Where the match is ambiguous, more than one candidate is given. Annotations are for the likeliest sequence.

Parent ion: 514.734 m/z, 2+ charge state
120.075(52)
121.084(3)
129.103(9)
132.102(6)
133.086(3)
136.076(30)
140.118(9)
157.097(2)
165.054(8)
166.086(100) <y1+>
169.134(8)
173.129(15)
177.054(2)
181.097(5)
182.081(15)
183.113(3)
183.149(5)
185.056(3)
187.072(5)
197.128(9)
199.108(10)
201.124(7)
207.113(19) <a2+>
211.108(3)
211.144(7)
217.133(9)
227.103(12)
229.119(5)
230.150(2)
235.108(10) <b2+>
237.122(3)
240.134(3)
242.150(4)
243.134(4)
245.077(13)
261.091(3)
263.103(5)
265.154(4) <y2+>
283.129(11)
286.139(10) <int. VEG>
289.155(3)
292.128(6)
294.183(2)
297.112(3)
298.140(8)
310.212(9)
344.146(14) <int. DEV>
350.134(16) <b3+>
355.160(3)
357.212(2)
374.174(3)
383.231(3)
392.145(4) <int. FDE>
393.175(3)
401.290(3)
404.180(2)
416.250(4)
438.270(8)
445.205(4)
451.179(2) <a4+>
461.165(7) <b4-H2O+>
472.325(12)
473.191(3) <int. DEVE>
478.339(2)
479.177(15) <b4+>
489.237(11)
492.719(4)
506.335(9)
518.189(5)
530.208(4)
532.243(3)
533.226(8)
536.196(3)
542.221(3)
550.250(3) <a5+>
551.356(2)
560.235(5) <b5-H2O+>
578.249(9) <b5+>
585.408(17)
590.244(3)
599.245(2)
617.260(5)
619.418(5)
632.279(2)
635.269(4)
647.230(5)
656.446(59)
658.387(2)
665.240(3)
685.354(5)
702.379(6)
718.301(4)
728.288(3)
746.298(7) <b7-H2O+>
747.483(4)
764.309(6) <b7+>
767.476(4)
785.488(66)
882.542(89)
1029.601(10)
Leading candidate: SFDEVEGVF (98%)
Modifications: none | Calculated monoisotopic mass: 1027.4498 Da | Share of listed intensity explained: 24% | Backbone bonds with an ion: 6 of 8 | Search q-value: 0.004 | Protein: GRB10-interacting GYF protein 2 (GIGYF2, Q6Y7W6) | Species: Homo sapiens | Measured neutral mass: 1027.453 Da
Probable co-eluting peptide: FPEALARLL [z=2] - y1+ at 132.102 | b3+ at 374.174 | y3+ at 401.290 | b4+ at 445.205 | y4+ at 472.325 | y5+ at 585.408 | y6+ at 656.446 | y7+ at 785.488 | y8+ at 882.542

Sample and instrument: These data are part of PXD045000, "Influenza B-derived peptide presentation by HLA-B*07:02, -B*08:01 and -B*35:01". Derived from Homo sapiens. Sample details: strain: C1R.B*35:01; material: B-lymphoblastoid cells; genotype: transfected with HLA-B*35:01; treatment: uninfected; extract: HLA class I peptides immunopurified with W6/32 antibody; fraction: pool 5. No protease was added before measurement. Instrument for these spectra: Q Exactive.